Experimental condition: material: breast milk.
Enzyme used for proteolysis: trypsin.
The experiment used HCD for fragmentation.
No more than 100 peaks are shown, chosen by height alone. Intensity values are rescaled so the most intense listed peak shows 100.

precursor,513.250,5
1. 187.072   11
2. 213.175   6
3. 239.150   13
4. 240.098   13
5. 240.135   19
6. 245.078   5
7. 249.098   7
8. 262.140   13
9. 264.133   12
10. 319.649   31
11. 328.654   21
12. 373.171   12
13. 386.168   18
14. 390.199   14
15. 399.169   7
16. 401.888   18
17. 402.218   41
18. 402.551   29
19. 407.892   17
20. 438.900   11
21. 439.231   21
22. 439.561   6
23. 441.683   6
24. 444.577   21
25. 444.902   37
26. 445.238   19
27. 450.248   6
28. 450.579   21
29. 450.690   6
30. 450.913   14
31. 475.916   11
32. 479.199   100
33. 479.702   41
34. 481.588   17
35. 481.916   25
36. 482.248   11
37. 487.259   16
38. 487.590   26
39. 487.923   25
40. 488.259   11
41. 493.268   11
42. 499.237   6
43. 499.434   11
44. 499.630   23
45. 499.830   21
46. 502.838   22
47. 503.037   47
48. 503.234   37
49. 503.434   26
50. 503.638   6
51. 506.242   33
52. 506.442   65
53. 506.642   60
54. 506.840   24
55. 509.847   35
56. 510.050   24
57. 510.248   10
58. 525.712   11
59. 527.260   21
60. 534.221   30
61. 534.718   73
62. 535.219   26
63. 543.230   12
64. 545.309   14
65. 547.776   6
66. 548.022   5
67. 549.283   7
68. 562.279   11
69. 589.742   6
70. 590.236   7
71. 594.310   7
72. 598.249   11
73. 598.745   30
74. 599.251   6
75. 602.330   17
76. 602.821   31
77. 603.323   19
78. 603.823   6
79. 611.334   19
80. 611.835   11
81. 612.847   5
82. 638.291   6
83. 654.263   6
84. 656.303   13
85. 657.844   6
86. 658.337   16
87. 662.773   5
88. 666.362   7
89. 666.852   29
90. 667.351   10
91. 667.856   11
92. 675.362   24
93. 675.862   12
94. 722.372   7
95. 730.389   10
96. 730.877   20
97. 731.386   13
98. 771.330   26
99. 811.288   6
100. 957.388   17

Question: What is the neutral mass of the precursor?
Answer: 2561.214 Da, found by subtracting 1.00728 from the m/z and multiplying the difference by 5.

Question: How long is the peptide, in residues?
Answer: Residues: 21.

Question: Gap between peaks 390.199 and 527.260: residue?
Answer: The match is histidine (H): gap 137.061, residue mass 137.059.

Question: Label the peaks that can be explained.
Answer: 187.072: GE internal, 239.150: b2-H2O, 240.135: b2-NH3, 245.078: ED internal, 262.140: y2, 264.133: y4²⁺, 319.649: y5-H2O²⁺, 328.654: y5²⁺, 373.171: y3-NH3, 386.168: y6²⁺, 390.199: y3, 407.892: b10³⁺, 441.683: y7-H2O²⁺, 450.579: b11³⁺, 450.690: y7²⁺, 450.913: b11³⁺ isotope, 479.199: y8²⁺, 479.702: y8²⁺ isotope, 493.268: b12³⁺, 509.847: p-NH3⁵⁺, 510.050: p-NH3⁵⁺ isotope, 510.248: p-NH3⁵⁺ 2nd isotope, 527.260: y4, 534.221: y9-H2O²⁺, 534.718: y9-NH3²⁺, 535.219: y9-NH3²⁺ isotope, 543.230: y9²⁺, 545.309: b9-NH3²⁺, 598.249: y10-H2O²⁺, 598.745: y10-NH3²⁺, 599.251: y10-NH3²⁺ isotope, 602.330: b10-H2O²⁺, 602.821: b10-NH3²⁺, 603.323: b10-NH3²⁺ isotope, 603.823: b10-NH3²⁺ 2nd isotope, 611.334: b10²⁺, 611.835: b10²⁺ isotope, 638.291: y5-H2O, 656.303: y5, 662.773: y11-NH3²⁺, 666.362: b11-H2O²⁺, 666.852: b11-NH3²⁺, 667.351: b11-NH3²⁺ isotope, 667.856: b11-NH3²⁺ 2nd isotope, 675.362: b11²⁺, 675.862: b11²⁺ isotope, 730.389: b12-H2O²⁺, 730.877: b12-NH3²⁺, 771.330: y6, 957.388: y8

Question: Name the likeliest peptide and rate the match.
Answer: QKVEKVKHEDQQQGEDEHQDK
Confidence: confident
Close rivals: none found

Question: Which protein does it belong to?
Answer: Beta-casein (CSN2, P05814), residues 34 to 54.

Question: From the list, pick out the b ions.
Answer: b10, b11 and b12.

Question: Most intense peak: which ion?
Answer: The ion at m/z 479.199 is y8²⁺, corresponding to the last 8 residues (GEDEHQDK), charge 2+.

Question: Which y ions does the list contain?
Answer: y2, y3, y4, y5, y6, y7, y8 and y9.